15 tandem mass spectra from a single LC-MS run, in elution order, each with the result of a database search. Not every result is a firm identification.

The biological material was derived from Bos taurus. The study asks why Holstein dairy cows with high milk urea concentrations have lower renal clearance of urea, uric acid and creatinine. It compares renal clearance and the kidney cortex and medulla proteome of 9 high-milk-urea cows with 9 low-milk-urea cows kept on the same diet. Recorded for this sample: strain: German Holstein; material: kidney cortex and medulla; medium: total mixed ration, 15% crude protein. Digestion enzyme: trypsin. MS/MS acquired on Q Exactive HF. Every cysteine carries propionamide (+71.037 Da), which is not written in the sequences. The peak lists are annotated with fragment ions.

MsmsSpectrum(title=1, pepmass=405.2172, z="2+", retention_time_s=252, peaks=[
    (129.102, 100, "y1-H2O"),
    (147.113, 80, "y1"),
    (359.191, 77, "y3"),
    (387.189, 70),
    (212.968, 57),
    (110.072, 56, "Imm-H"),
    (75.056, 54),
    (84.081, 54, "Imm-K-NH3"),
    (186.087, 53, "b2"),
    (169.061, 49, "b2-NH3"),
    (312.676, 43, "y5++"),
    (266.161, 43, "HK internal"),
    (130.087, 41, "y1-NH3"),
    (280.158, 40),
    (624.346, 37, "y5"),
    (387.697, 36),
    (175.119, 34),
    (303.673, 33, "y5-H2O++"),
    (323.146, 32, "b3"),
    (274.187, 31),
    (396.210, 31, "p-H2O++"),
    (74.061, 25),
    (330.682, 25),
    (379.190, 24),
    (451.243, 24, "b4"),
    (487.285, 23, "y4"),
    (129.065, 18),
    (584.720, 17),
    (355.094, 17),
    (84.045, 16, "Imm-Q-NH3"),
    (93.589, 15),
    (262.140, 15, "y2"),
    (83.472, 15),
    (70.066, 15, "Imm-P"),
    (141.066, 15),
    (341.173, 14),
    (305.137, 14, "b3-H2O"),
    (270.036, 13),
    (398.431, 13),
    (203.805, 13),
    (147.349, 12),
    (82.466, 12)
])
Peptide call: GQHKPDK [98%]
Source protein: Acyl-CoA synthetase short-chain family member 3, mitochondrial (ACSS3, A7MB45)
Residues: 244-250
Order not shown by the fragments: G1-Q2

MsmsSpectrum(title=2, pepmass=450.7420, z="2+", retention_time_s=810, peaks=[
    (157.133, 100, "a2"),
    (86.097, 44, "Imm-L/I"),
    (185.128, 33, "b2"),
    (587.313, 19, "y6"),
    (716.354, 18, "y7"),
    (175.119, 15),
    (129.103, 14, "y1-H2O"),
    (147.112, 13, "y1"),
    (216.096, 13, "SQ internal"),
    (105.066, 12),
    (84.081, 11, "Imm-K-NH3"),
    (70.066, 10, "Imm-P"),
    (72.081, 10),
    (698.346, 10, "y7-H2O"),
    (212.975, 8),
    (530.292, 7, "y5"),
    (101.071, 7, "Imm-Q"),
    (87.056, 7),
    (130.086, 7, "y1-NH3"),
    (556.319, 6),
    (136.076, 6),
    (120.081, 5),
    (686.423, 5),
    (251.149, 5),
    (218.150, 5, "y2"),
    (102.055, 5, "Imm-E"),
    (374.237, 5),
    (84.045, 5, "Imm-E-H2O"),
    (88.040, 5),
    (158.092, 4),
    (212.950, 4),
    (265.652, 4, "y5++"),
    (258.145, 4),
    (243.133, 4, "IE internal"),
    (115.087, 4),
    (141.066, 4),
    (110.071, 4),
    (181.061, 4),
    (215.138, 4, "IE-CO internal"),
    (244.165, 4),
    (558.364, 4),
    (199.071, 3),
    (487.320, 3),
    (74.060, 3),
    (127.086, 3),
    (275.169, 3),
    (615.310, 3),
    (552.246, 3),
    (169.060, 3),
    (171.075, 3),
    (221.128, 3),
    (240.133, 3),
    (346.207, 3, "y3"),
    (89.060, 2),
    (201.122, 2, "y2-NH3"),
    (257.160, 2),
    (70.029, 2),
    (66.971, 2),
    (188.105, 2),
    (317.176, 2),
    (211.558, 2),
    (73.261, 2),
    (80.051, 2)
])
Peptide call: AIEGPSQAK [99%]
Source protein: Filamin B (FLNB, E1BKX7)
Residues: 585-593
Order not shown by the fragments: A1-I2, P5-S6

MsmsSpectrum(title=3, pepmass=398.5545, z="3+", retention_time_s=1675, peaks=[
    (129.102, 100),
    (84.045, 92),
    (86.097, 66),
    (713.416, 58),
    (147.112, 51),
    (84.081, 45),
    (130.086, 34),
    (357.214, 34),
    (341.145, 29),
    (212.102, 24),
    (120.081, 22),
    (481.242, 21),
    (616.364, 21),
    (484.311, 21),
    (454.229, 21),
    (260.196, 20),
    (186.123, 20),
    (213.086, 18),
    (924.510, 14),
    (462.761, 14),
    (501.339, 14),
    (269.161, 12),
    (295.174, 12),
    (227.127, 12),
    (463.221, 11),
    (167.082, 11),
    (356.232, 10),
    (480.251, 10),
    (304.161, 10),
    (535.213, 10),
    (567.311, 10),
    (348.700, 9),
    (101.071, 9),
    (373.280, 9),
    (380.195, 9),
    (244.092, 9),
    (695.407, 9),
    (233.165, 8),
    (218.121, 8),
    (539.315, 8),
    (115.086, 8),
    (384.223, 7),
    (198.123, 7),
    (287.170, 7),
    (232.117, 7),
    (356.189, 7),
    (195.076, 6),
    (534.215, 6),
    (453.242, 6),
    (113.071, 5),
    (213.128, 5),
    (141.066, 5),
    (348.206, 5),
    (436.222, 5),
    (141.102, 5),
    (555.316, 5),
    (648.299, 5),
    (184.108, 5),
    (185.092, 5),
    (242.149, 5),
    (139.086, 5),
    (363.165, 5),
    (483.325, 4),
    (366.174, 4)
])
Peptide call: no reliable match

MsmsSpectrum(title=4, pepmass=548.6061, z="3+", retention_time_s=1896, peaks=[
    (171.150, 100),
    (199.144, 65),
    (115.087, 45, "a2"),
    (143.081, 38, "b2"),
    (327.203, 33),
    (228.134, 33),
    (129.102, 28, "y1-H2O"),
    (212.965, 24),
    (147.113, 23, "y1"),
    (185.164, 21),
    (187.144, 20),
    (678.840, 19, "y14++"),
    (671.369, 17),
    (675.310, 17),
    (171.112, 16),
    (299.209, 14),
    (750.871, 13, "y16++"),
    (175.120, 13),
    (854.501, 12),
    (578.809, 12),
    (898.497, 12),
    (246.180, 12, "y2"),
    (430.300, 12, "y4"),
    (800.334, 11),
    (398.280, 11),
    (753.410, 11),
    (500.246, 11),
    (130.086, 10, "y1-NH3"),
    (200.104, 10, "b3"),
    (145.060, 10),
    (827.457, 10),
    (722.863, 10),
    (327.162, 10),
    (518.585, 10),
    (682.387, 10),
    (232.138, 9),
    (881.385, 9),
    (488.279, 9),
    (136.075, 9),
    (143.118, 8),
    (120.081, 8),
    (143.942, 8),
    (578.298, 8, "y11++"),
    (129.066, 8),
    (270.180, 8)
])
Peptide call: AAGSGGSGSSEHLDALVK isolated at M+1 [90%]
Source protein: Glutaredoxin-related protein 5, mitochondrial (GLRX5, A6QLZ6)
Residues: 34-51
Order not shown by the fragments: G5-S7, G8-D14, A15-L16

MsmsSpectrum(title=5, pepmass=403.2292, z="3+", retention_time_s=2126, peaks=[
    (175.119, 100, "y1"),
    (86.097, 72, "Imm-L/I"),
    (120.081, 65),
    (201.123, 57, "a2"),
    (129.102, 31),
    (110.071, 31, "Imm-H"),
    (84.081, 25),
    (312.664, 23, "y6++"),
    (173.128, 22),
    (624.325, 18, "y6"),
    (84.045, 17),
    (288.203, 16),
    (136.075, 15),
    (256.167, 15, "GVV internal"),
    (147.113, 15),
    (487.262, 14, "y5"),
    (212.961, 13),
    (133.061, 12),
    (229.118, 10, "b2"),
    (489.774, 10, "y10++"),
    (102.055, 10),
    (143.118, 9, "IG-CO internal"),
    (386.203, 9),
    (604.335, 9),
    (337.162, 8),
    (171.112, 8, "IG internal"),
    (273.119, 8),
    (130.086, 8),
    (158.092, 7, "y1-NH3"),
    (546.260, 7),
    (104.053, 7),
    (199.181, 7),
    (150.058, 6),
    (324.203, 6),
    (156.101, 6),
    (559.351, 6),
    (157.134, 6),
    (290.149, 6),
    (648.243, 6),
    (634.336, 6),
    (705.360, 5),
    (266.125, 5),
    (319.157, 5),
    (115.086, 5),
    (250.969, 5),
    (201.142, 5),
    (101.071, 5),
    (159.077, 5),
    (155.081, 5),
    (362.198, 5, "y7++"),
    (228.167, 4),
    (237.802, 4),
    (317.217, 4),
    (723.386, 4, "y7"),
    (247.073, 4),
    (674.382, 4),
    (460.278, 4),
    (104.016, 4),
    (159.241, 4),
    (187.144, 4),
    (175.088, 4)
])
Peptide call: DIGVVVHGSPAR isolated at M+1 [45%]

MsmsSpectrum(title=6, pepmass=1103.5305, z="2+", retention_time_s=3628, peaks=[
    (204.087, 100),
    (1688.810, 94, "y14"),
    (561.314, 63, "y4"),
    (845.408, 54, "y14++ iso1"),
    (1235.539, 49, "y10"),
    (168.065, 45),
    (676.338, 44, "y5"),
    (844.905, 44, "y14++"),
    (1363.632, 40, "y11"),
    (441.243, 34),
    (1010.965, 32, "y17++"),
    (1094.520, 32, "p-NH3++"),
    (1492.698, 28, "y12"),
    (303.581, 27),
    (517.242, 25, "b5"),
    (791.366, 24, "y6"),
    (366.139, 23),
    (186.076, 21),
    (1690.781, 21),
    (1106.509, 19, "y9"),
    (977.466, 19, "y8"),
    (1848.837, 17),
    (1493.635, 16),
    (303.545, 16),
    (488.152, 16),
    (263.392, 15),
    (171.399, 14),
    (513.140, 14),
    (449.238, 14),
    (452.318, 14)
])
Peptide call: ALSNMPVEKEESVDDIWSR isolated at M+1 [99%]
Source protein: Glutamyl aminopeptidase (ENPEP, Q32LQ0)
Residues: 257-275
Order not shown by the fragments: A1-L2, S3-M5, P6-V7, S12-V13, I16-R19

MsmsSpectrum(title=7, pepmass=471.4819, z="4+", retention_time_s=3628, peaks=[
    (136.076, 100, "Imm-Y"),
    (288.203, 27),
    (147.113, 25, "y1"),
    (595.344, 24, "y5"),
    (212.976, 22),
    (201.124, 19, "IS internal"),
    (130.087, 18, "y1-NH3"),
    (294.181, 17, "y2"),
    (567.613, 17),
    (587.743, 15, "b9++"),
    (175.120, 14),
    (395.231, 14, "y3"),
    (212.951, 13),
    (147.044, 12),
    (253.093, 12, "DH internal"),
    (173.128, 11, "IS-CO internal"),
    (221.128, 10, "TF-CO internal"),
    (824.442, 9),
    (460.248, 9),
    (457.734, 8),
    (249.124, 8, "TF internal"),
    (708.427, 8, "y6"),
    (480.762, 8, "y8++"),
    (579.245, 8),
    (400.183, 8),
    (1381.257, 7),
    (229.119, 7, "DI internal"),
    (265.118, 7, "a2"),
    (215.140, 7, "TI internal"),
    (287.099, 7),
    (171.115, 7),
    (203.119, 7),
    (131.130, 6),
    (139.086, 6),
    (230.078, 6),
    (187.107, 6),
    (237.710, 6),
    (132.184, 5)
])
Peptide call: YEDHTIYHDISLTFK isolated at M+1 [90%]
Source protein: Small ribosomal subunit protein uS5m (MRPS5, Q2KID9)
Residues: 285-299
Order not shown by the fragments: Y1-Y7, H8-D9, S11-L12

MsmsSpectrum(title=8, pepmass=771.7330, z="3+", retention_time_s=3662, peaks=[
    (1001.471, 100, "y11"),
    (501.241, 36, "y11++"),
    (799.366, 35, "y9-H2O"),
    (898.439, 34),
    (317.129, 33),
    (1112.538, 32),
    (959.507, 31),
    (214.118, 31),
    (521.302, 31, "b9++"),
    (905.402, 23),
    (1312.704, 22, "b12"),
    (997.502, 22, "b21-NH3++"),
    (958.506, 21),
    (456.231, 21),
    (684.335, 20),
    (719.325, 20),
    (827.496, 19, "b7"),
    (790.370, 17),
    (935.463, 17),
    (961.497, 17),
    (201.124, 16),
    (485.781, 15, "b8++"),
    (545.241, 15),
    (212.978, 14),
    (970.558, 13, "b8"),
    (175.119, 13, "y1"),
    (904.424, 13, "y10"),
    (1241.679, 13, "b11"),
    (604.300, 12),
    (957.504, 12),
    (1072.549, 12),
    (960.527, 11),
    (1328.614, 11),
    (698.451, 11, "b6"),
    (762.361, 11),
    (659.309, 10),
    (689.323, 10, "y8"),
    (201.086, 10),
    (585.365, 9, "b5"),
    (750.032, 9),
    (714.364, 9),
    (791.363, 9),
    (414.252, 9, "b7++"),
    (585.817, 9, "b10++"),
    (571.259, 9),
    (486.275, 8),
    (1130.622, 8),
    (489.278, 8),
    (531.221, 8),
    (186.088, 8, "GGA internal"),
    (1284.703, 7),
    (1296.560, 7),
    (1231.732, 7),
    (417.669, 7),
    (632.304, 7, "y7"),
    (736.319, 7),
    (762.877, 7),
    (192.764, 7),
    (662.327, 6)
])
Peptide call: RLTTIIEE[+14.0157]AEAAPSQGGGASGQR [90%]
Source protein: Epiplakin 1 (EPPK1, A0A3Q1LMV9)
Order not shown by the fragments: R1-I5, S14-Q15, G17-Q22

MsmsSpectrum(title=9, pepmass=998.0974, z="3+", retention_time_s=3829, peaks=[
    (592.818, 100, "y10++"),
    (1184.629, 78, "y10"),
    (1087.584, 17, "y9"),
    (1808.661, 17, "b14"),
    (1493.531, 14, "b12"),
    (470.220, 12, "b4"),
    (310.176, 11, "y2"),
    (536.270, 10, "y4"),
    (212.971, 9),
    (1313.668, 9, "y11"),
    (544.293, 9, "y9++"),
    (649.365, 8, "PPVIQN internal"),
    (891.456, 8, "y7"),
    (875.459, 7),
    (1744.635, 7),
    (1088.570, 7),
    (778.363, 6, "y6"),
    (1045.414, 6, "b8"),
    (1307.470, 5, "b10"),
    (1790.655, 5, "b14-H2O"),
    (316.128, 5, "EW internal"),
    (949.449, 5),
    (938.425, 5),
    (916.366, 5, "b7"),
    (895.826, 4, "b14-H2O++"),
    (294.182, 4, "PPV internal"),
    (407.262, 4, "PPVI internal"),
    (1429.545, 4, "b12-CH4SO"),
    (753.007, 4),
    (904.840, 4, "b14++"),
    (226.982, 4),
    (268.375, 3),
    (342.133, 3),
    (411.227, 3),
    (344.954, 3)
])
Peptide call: KPEDW[+15.9949]DEEM[+15.9949]DGEWEPPVIQNPEYK [70%]

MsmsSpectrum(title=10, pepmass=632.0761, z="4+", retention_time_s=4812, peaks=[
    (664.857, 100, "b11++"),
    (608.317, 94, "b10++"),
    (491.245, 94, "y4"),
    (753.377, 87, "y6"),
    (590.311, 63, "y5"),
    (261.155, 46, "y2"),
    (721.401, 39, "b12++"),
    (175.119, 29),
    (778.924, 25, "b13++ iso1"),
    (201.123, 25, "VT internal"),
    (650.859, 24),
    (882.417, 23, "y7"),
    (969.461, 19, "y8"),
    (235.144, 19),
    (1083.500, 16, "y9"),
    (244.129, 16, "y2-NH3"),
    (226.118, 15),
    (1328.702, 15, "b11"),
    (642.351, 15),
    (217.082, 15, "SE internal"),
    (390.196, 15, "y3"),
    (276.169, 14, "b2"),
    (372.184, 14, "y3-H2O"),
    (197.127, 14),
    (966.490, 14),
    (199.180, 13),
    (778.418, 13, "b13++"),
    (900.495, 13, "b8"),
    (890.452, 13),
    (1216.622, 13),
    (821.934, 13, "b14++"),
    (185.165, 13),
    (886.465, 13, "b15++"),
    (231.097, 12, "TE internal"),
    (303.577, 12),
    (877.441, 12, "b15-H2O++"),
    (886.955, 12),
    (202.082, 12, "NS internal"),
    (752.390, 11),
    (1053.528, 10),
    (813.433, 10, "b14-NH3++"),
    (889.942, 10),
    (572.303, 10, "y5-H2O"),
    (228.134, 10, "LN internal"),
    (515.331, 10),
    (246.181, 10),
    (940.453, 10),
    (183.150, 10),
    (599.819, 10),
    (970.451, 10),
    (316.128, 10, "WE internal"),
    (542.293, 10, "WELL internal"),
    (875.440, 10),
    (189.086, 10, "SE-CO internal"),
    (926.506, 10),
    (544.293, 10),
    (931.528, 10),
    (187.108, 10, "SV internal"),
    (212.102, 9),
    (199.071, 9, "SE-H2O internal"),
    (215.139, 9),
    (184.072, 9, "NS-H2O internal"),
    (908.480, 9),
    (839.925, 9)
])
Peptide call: FKGQRPSVWELLNSEYVTENK isolated at M+1 [99%]
Source protein: Epiplakin 1 (EPPK1, A0A3Q1LMV9)
Residues: 2113-2133
Order not shown by the fragments: F1-K2, G3-V8, W9-E10, N20-K21

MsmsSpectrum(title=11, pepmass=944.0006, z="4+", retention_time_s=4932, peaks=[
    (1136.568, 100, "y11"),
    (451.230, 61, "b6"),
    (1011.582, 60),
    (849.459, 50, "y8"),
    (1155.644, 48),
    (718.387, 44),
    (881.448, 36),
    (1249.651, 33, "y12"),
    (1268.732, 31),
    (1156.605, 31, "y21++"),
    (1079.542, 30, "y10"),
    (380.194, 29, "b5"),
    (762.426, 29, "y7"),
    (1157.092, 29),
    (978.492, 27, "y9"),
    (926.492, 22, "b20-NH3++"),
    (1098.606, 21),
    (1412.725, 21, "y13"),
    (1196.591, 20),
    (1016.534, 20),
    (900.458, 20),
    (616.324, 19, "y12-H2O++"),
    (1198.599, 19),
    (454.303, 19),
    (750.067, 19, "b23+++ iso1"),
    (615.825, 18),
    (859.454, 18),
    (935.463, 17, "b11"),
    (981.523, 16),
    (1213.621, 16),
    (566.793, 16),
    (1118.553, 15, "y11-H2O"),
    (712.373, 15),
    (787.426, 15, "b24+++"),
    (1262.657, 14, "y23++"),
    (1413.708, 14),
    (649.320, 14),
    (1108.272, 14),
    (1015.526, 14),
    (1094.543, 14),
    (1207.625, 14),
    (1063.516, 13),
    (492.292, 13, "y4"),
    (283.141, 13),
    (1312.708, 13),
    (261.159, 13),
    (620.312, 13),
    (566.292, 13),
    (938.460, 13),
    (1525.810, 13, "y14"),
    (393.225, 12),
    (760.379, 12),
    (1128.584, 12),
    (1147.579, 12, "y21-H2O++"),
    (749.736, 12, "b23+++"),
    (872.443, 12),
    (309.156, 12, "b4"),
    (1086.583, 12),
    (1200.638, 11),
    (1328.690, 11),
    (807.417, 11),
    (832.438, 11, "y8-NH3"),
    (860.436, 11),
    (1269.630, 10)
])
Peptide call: GPPGAAPSATQITVVLPHSSHQLLYLGTESGNVFAVR isolated at M+1 [65%]; or GPPGAAPSATQITVVLPHSSHQ[+0.9840]LLYLGTESGNVFAVR [20%]
Source protein: LLGL scribble cell polarity complex component 2 (LLGL2, A0AAA9SWS7)
Residues: 208-244

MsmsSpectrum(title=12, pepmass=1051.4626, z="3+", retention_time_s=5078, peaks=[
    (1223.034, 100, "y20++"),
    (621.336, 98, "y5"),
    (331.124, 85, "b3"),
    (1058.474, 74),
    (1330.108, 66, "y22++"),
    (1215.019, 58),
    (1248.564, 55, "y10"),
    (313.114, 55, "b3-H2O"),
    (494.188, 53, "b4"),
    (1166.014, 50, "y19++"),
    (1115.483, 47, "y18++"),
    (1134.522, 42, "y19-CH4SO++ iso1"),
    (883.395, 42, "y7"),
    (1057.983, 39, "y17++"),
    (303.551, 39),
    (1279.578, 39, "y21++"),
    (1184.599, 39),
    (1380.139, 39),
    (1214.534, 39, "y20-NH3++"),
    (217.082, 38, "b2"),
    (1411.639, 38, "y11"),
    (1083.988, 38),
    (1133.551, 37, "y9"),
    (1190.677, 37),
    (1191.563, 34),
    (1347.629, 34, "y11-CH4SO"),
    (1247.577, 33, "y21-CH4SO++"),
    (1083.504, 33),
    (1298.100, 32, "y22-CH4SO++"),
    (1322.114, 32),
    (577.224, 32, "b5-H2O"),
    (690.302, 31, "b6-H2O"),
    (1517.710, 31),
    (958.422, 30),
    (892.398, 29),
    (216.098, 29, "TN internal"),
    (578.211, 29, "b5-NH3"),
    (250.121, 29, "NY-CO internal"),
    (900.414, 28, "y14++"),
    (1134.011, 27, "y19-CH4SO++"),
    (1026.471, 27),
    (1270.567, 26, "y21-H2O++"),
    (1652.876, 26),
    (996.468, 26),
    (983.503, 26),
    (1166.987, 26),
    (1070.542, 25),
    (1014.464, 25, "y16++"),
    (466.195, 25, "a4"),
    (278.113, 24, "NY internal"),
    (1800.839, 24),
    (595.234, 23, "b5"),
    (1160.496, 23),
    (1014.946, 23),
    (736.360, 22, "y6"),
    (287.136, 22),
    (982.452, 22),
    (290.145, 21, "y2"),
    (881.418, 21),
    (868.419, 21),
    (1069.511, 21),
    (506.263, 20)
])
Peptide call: DTNYTLNTDSLDW[+31.9898]GLYDHLM[+15.9949]DFLADR [85%]
Source protein: Complement component 1 Q subcomponent-binding protein, mitochondrial (C1QBP, Q3T0B6)
Residues: 217-242
Order not shown by the fragments: D1-T2, L11-D12, W13-L15, H18-L19, F22-A24, D25-R26

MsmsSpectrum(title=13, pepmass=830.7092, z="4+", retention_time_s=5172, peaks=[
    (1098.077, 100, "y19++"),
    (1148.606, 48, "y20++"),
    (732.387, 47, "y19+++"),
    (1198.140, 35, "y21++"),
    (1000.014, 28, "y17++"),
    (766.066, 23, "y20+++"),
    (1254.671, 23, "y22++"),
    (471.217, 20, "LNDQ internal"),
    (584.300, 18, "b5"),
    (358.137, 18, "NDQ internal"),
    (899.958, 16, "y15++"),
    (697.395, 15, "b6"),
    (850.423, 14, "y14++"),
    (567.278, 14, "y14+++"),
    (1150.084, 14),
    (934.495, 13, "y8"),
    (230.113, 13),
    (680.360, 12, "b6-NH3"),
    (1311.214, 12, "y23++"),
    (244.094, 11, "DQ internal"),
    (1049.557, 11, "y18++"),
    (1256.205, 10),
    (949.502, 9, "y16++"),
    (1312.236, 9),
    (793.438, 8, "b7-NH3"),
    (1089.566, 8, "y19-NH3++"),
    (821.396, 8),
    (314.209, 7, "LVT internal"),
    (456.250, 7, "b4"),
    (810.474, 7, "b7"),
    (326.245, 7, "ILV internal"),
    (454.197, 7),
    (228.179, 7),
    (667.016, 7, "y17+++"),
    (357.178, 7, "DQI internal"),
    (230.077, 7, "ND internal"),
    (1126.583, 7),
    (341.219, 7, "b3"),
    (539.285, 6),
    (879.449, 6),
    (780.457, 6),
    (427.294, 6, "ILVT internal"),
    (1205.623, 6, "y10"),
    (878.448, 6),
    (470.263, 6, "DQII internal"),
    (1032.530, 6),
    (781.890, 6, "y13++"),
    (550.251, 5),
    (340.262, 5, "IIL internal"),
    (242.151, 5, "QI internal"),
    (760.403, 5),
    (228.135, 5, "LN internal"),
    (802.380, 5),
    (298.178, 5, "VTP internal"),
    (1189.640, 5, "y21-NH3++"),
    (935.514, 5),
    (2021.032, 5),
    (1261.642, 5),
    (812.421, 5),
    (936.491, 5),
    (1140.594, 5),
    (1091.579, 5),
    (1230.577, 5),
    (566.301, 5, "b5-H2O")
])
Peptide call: LLNDQIILVTPVTVVHEIDRDSPLYALDR isolated at M+2 [99%]
Source protein: Inward rectifier potassium channel 16 (KCNJ16, Q0VD28)
Residues: 241-269
Order not shown by the fragments: L1-N3, E17-D19, R20-D21, S22-R29

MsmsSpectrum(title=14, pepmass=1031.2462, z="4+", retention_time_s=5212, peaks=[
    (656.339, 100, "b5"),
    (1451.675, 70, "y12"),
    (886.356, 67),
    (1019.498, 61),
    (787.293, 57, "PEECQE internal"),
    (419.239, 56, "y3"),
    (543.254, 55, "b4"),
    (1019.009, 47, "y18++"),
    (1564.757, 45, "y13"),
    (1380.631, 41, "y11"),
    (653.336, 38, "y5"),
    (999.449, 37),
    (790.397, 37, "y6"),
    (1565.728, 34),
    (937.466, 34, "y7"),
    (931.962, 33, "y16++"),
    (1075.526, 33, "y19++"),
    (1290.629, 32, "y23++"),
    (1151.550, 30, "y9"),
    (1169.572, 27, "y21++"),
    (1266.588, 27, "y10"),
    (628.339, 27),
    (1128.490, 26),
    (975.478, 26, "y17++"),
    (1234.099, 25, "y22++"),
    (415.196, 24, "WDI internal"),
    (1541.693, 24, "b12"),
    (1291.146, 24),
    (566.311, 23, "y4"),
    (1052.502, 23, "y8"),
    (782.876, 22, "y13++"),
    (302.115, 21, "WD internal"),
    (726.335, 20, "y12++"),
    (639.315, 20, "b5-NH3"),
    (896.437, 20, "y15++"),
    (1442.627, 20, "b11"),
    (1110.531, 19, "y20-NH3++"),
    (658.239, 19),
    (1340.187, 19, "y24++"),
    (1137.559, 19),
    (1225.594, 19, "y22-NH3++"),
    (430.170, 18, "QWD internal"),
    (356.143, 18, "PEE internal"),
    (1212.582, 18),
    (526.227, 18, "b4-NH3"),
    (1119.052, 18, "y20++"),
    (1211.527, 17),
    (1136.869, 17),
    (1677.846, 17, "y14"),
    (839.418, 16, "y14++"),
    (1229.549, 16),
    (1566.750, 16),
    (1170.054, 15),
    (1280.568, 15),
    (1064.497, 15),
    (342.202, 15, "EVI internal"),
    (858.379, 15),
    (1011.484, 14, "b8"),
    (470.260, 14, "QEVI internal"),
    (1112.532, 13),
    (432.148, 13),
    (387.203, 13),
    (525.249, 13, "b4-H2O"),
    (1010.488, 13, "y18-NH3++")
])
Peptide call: LQWDIPEECQEVIETSLSSANLLANDVDFHSFPFR isolated at M+1 [99%]
Source protein: Carnitine O-palmitoyltransferase 1, muscle isoform (CPT1A, A0A3Q1M507)
Residues: 518-552
Order not shown by the fragments: L1-D4, P6-E8, C9-E11, P33-R35

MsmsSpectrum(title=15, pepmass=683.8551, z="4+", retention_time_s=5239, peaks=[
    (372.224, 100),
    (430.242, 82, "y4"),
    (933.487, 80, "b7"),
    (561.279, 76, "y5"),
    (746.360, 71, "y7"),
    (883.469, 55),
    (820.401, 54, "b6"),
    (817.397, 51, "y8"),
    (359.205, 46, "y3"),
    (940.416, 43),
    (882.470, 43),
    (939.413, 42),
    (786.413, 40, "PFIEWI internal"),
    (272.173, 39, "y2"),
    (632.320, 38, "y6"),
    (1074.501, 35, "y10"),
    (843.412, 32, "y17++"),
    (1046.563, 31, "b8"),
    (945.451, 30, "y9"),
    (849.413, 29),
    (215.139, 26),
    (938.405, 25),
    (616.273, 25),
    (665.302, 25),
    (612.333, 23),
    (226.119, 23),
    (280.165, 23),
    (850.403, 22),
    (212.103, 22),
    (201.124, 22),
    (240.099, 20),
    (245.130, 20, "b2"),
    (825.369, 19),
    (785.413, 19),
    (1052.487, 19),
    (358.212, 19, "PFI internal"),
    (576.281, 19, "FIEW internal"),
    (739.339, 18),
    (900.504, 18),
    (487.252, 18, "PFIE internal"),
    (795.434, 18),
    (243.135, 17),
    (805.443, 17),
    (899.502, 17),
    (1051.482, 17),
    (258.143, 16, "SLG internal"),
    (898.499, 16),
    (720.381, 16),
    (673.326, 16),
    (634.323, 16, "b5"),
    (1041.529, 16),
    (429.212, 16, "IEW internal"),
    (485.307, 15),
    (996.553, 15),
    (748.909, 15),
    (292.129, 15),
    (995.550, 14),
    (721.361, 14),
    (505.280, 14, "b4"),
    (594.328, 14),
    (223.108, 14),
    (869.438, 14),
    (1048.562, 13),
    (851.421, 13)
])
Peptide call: FPFIEWIIPSLGSGLEQANAMASPR isolated at M+1 [99%]
Order not shown by the fragments: F1-P2, F3-I4, P9-L15, P24-R25